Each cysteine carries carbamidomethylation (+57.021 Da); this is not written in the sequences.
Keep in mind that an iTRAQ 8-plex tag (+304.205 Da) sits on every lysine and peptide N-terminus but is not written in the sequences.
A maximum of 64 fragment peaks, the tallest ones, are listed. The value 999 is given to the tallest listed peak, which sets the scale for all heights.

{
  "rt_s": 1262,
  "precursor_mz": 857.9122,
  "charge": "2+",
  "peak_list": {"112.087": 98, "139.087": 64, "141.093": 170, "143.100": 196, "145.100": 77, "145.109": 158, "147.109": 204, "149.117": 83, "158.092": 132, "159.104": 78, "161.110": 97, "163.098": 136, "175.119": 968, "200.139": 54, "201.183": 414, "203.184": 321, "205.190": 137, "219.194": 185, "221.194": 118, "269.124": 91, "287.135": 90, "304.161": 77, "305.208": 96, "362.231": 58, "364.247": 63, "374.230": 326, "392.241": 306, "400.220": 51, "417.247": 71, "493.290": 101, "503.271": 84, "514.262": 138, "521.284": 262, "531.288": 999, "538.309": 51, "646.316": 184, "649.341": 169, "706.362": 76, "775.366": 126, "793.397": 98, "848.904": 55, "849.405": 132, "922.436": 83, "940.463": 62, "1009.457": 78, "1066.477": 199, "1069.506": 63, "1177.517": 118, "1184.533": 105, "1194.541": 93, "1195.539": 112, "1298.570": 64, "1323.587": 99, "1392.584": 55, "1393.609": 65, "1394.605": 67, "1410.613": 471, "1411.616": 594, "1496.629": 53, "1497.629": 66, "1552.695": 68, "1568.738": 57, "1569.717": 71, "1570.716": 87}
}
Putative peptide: SEQGSFEN(+0.98)NLER
How sure: confident
Chemical formula: C64[13C]7H111N20[15N]O28 | Bonds covered: 11 of 11 | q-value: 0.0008 | From protein: Phasin family protein (MAE_54370, B0JGJ3) | Precursor neutral mass: 1713.810 Da | Order not shown by the fragments: none
Ions assigned:
y4	531.29
y1	175.12
b1	392.24
b2	521.28
y9	1066.48
y5	646.32
b3	649.34
y4-NH3	514.26
precursor-NH3^2	849.41
y1-NH3	158.09
y6	775.37
y10-NH3	1177.52
y10+i	1195.54
b8	1184.53
a2	493.29
y11	1323.59
b5	793.40
imm R-NH3	112.09
y10	1194.54
y2-NH3	287.14
b2-H2O	503.27
y7	922.44
y8	1009.46
y2	304.16
b4	706.36
y3	417.25
b9	1298.57
b7	1069.51
a1	364.25
b6	940.46
precursor-H2O^2	848.90
y3-NH3	400.22

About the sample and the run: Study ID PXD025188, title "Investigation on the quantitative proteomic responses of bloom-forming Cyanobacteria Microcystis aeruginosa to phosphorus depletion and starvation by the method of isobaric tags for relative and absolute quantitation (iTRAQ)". The sample was obtained from Microcystis aeruginosa. The sample: strain: FACHB-905; material: cells; medium: BG-11 with varied phosphorus; time: 7 days; mixed conditions: phosphorus 5.4 mg/L (2 replicates), 0.054 mg/L (3 replicates), 0 mg/L (3 replicates); fraction: SCX fraction 5. Cleaved with trypsin. How were the spectra acquired? On Q Exactive HF, using HCD.